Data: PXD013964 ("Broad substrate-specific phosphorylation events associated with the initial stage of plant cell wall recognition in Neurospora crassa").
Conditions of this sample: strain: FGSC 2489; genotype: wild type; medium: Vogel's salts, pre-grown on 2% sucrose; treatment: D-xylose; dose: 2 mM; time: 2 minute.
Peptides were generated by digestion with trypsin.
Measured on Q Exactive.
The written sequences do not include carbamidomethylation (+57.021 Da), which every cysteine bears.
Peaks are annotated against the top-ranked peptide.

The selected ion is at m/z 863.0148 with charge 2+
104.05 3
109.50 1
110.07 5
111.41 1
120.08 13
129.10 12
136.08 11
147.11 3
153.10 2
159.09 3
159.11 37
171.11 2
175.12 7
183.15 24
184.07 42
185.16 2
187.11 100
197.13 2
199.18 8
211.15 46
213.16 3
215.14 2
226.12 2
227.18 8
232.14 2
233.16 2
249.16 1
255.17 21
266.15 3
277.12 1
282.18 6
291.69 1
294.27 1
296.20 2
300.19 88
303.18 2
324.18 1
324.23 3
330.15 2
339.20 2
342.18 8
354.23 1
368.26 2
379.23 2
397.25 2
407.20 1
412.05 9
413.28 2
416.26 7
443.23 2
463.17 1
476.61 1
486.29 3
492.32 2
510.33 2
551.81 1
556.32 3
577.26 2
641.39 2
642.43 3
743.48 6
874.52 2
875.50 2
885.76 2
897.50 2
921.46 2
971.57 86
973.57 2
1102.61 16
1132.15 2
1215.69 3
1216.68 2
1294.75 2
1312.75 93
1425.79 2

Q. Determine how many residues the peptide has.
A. 16 residues.

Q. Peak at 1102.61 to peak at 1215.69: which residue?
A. Difference 113.08, in line with leucine or isoleucine (L/I) (residue mass 113.08).

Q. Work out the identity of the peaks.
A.
- y1, 175.12
- y2, 232.14
- y3, 303.18
- y4, 416.26
- y6, 642.43
- y7, 743.48
- y8, 874.52
- y9, 971.57
- y9(2+), 486.29
- y10, 1102.61
- y10(2+), 551.81
- y11, 1215.69
- y12, 1312.75
- b2, 187.11
- b3, 300.19
- b4, 413.28
- b5, 510.33
- y12-18, 1294.75
- b3-18, 282.18
- b5-18, 492.32
- a2, 159.11
- int LP-28, 183.15
- int VL-28, 185.16
- int TL-18, 197.13
- int LL-28, 199.18
- int LP, 211.15
- int VL, 213.16
- int TL, 215.14
- int LL, 227.18
- int LLP, 324.23
- int PMT, 330.15
- int PLM, 342.18
- int PMTL, 443.23
- int PMTLL, 556.32
- M immonium, 104.05

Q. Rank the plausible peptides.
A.
1) SVLLPLMPMTLLLAGR, confident, 99%

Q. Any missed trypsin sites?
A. The peptide contains none.